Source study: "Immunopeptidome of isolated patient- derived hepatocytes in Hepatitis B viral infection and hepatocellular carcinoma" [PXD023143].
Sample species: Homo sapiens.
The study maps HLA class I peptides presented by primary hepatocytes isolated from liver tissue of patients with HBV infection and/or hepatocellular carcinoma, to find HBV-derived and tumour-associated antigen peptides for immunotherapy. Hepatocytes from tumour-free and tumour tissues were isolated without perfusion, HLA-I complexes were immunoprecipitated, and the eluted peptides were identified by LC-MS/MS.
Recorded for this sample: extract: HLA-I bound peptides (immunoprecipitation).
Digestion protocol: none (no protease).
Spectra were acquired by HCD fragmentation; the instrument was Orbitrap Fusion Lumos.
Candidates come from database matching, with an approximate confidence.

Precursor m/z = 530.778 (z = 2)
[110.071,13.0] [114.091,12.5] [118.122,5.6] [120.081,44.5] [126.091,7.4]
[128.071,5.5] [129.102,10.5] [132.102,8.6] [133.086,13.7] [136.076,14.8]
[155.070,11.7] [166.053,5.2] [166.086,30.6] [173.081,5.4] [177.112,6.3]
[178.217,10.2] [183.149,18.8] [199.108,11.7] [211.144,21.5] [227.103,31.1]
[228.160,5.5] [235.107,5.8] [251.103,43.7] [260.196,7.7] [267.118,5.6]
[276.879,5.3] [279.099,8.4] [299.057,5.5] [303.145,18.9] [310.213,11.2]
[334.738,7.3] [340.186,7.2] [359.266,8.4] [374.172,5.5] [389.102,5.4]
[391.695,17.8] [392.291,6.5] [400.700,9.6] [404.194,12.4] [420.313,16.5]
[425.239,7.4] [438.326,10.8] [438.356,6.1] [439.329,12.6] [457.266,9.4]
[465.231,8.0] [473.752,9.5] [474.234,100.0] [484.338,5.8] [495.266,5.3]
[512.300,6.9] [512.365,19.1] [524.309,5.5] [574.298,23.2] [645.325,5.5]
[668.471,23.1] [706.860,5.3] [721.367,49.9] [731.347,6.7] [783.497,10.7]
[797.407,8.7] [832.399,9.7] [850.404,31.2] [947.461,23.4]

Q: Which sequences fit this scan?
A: LPEFGITHF
Estimated confidence: 0.99

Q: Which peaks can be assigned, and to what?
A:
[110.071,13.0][imm(H)] [114.091,12.5][none] [118.122,5.6][none] [120.081,44.5][imm(F)] [126.091,7.4][none]
[128.071,5.5][none] [129.102,10.5][none] [132.102,8.6][none] [133.086,13.7][none] [136.076,14.8][none]
[155.070,11.7][none] [166.053,5.2][none] [166.086,30.6][y1+] [173.081,5.4][none] [177.112,6.3][none]
[178.217,10.2][none] [183.149,18.8][a2+] [199.108,11.7][int. PE-CO] [211.144,21.5][b2+] [227.103,31.1][int. PE]
[228.160,5.5][none] [235.107,5.8][none] [251.103,43.7][none] [260.196,7.7][none] [267.118,5.6][none]
[276.879,5.3][none] [279.099,8.4][none] [299.057,5.5][none] [303.145,18.9][y2+] [310.213,11.2][none]
[334.738,7.3][none] [340.186,7.2][b3+] [359.266,8.4][none] [374.172,5.5][int. PEF] [389.102,5.4][none]
[391.695,17.8][none] [392.291,6.5][none] [400.700,9.6][none] [404.194,12.4][y3+] [420.313,16.5][none]
[425.239,7.4][none] [438.326,10.8][none] [438.356,6.1][none] [439.329,12.6][none] [457.266,9.4][none]
[465.231,8.0][y8-H2O++] [473.752,9.5][none] [474.234,100.0][y8++] [484.338,5.8][none] [495.266,5.3][none]
[512.300,6.9][none] [512.365,19.1][none] [524.309,5.5][none] [574.298,23.2][y5+] [645.325,5.5][int. PEFGIT]
[668.471,23.1][none] [706.860,5.3][none] [721.367,49.9][y6+] [731.347,6.7][none] [783.497,10.7][none]
[797.407,8.7][none] [832.399,9.7][y7-H2O+] [850.404,31.2][y7+] [947.461,23.4][y8+]

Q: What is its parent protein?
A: Fermitin family homolog 2 (FERMT2, Q96AC1), residues 565 to 573.

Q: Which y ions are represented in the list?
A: y1, y2, y3, y5, y6, y7 and y8.

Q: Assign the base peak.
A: m/z 474.234: y8++, the last 8 residues (PEFGITHF), charge 2+.